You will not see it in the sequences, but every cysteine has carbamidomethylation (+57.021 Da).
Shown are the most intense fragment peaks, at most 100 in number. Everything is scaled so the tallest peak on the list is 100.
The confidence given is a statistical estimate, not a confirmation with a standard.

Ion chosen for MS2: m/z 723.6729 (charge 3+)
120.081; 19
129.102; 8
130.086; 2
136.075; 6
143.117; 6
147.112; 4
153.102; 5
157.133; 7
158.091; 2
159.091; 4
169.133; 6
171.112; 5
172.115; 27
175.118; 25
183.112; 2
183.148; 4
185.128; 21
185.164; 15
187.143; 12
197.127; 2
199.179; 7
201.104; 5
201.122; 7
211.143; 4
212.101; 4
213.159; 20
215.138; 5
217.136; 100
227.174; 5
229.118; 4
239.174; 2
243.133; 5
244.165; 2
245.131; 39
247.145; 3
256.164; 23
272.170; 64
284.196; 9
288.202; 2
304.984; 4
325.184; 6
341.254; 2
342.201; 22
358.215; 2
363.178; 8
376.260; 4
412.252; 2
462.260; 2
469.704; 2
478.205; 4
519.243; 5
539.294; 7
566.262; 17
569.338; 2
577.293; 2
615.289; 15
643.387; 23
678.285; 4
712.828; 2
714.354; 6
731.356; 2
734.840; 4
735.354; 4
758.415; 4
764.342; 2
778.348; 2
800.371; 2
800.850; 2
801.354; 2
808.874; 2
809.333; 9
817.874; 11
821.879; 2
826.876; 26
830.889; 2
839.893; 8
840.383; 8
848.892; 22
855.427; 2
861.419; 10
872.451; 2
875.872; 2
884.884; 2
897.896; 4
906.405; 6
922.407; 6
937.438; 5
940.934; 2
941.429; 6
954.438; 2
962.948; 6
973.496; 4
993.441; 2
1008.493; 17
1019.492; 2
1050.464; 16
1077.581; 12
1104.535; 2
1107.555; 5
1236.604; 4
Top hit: unassigned

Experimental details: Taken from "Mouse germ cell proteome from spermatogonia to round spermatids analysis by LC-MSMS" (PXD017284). Derived from Mus musculus. Protease for the digest: trypsin. Peptides were fragmented with HCD and the spectra were recorded on Q Exactive HF.